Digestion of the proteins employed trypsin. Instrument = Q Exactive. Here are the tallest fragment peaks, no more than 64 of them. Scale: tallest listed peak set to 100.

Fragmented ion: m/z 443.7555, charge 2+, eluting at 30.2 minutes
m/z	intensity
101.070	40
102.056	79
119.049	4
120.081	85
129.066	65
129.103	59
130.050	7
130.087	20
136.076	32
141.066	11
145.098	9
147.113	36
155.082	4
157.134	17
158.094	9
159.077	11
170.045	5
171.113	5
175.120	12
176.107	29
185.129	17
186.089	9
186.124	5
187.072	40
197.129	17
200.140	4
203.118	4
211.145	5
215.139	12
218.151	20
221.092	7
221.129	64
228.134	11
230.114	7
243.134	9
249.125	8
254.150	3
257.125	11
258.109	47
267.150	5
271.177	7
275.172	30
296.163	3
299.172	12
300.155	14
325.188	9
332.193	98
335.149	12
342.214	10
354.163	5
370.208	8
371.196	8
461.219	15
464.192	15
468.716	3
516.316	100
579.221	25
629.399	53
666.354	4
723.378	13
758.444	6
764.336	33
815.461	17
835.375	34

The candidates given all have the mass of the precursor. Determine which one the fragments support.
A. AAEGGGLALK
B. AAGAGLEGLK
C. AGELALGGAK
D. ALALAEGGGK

Answer: C, AGELALGGAK. Count of matched b and y ions: 2 for A, 2 for B, 11 for C and 3 for D.

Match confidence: 0.99
Identified fragments: a2 at 101.070 | E immonium at 102.056 | b2 at 129.066 | y1-H2O at 129.103 | y1-NH3 at 130.087 | y1 at 147.113 | int(GGA) at 186.089 | y2-H2O at 200.140 | y2 at 218.151 | int(LGG) at 228.134 | a3 at 230.114 | b3 at 258.109 | y3 at 275.172 | int(ALGG) at 299.172 | int(GEL) at 300.155 | y4 at 332.193 | b4 at 371.196 | y6 at 516.316 | y7 at 629.399 | y8 at 758.444 | y9 at 815.461
Further peaks fit a co-eluting peptide: TFFTAGKDEC(cam)R, charge 3, m/z 444.54; its peaks: y1 at 175.120 | b2 at 249.125 | y2 at 335.149 | y3 at 464.192 | y4 at 579.221 | y6 at 764.336 | y7 at 835.375